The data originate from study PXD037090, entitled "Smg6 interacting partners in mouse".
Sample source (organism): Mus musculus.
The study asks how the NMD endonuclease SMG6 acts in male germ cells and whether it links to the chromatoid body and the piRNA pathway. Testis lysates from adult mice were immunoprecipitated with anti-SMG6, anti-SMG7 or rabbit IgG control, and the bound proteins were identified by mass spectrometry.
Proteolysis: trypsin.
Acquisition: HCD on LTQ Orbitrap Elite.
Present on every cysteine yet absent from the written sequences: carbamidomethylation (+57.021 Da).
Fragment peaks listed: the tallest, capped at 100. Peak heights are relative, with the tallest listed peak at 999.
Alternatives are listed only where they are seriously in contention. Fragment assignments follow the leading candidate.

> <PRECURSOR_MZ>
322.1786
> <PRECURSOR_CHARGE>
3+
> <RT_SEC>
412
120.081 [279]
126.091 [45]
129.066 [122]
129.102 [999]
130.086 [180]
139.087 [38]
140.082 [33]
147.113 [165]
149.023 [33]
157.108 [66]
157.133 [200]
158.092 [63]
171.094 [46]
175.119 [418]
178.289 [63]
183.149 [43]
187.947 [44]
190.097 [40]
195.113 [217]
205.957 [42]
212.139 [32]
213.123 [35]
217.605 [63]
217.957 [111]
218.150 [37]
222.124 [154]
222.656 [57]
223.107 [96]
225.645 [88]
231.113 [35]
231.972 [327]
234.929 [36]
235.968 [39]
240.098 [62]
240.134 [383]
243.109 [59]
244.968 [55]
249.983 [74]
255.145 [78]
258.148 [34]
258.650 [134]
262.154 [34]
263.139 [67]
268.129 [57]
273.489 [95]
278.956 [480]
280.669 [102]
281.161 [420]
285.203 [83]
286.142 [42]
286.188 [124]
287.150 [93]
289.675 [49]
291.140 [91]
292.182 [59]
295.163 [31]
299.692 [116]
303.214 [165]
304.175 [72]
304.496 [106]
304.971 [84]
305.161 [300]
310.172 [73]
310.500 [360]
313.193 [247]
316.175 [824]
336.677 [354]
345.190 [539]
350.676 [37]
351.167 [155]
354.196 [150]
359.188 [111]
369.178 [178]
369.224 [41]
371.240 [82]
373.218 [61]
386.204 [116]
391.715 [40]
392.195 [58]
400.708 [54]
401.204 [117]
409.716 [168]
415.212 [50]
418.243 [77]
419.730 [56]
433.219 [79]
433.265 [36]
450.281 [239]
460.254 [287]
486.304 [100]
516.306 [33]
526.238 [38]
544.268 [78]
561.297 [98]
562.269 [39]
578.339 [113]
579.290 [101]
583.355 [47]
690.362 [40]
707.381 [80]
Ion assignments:
- 120.081: F immonium
- 129.102: y1-H2O
- 130.086: y1-NH3
- 147.113: y1
- 225.645: y3^2+
- 240.134: b2-H2O
- 258.148: b2
- 281.161: y4-NH3^2+
- 285.203: y2-H2O
- 286.188: y2-NH3
- 289.675: y4^2+
- 303.214: y2
- 316.175: precursor-H2O^3+
- 345.190: y5-H2O^2+
- 354.196: y5^2+
- 359.188: a3
- 369.178: b3-H2O
- 386.204: int(KEQ)
- 400.708: b6-H2O^2+
- 401.204: b6-NH3^2+
- 409.716: b6^2+
- 418.243: y6^2+
- 450.281: y3
- 578.339: y4
- 690.362: y5-NH3
- 707.381: y5
Proposed peptide: EKEQFRK, probability 99%
Modifications: none; Calculated mass: 963.5138 Da; Explained intensity: 44%; Backbone bonds with an ion: 6 of 6; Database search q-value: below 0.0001; From protein: Heterogeneous nuclear ribonucleoproteins A2/B1 (Hnrnpa2b1, O88569); Protein positions: 16-22